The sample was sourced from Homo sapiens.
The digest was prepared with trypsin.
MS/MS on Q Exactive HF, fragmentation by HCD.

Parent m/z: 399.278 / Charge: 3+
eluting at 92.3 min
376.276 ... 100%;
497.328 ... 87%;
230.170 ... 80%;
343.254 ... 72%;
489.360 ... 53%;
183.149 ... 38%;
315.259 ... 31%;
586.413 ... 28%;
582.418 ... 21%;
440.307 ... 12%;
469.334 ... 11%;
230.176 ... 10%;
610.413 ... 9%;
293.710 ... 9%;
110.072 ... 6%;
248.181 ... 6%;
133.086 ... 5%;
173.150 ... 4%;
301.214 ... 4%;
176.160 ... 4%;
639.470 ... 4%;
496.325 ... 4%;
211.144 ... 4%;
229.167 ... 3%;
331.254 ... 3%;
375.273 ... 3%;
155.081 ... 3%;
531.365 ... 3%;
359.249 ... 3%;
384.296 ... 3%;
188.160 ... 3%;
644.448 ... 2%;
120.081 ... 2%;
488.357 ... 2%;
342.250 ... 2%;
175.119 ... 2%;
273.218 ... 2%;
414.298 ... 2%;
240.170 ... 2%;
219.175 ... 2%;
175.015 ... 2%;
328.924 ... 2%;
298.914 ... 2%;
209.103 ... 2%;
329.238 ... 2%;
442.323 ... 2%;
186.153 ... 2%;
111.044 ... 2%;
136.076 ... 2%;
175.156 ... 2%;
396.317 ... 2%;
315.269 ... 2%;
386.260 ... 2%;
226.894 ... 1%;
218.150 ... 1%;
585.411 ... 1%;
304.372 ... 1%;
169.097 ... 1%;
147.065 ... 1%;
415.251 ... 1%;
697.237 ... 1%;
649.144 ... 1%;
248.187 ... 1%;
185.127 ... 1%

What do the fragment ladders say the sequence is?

The precursor, m/z 399.278 with charge state 3+, has neutral mass 1194.812 Da.

y ladder (C-terminus first), start = water + proton (19.018):
y1 376.276: +357.258 = K(+229.16)
y2 489.360: +113.084 = L/I
y3 586.413: +97.053 = P
The whole peptide (MH+) lies 609.41 above the last y ion, matching a gap (residues unknown)

b series | from N-terminus | start H+ (1.007):
b1 343.254: +342.247 = L/I with the terminal +229.16
b2 440.307: +97.053 = P
b3 497.328: +57.021 = G
b4 610.413: +113.085 = L/I
Going from the last b ion to the whole peptide (MH+ minus water): 567.40 = a gap (residues unknown)

Matched to [TMT6plex]-LPGIPIK[TMT6plex], 1194.811 Da calc. Caveat: nothing in these steps tells L from I.

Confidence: 95%
Fragment matches:
y1: 376.276
y2: 489.360
y3: 586.413
y3^2+: 293.710
b1: 343.254
b2: 440.307
b3: 497.328
b4: 610.413
y1-NH3: 359.249
a1: 315.259
a3: 469.334
a4: 582.418
internal PG: 155.081
internal IP-CO: 183.149
internal IP: 211.144
tag ion: 230.170